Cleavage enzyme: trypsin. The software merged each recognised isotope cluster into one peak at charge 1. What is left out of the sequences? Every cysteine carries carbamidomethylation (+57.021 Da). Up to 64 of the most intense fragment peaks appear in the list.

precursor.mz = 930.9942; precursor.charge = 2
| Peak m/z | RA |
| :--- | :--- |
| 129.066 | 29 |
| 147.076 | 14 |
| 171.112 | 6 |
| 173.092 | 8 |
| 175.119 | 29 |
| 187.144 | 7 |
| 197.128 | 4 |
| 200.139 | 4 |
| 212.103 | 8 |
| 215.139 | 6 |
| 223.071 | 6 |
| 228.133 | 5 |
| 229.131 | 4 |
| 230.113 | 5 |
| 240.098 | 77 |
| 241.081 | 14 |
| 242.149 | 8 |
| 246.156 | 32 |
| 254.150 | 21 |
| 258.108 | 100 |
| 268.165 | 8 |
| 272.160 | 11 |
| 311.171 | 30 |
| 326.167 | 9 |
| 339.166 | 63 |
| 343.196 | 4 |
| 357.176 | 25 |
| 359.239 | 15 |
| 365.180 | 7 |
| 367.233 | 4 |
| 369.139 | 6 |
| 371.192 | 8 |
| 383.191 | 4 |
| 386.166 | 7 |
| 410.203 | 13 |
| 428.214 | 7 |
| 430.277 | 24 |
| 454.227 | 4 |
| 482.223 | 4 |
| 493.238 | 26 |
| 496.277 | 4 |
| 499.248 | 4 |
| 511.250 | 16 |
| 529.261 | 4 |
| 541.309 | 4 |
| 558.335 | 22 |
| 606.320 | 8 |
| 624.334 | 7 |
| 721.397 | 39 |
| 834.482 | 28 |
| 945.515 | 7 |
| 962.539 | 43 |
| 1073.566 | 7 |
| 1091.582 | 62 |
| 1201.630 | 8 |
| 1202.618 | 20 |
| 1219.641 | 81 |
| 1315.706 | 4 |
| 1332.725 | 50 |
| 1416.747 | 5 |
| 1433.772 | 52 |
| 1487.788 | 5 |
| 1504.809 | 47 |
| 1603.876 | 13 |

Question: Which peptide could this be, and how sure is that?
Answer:
1) EQVATLQEQLYQAIAR: firm, 99%

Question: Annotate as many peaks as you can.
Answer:
y1	175.119
y2	246.156
y3	359.239
y4	430.277
y5	558.335
y6	721.397
y7	834.482
y8	962.539
y9	1091.582
y10	1219.641
y11	1332.725
y12	1433.772
y13	1504.809
y14	1603.876
b2	258.108
b3	357.176
b4	428.214
b5	529.261
y2-NH3	229.131
y5-NH3	541.309
y8-NH3	945.515
y9-H2O	1073.566
y10-H2O	1201.630
y10-NH3	1202.618
y11-NH3	1315.706
y12-NH3	1416.747
y13-NH3	1487.788
b2-H2O	240.098
b2-NH3	241.081
b3-H2O	339.166
b4-H2O	410.203
b5-H2O	511.250
b6-H2O	624.334
a2	230.113
internal VA	171.112
internal AT	173.092
internal TL-CO	187.144
internal TL-H2O	197.128
internal QV-CO	200.139
internal TL	215.139
internal QV	228.133
internal LQ	242.149
internal VAT-H2O	254.150
internal VAT	272.160
internal TLQ	343.196
internal LQE	371.192
internal QEQ	386.166
internal LQEQ	499.248

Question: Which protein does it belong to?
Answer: Regulatory protein zeste (SFRICE_000716, A0A2H1WJI6, Spodoptera frugiperda), residues 1225 to 1240; number of other genes with the same peptide: 1.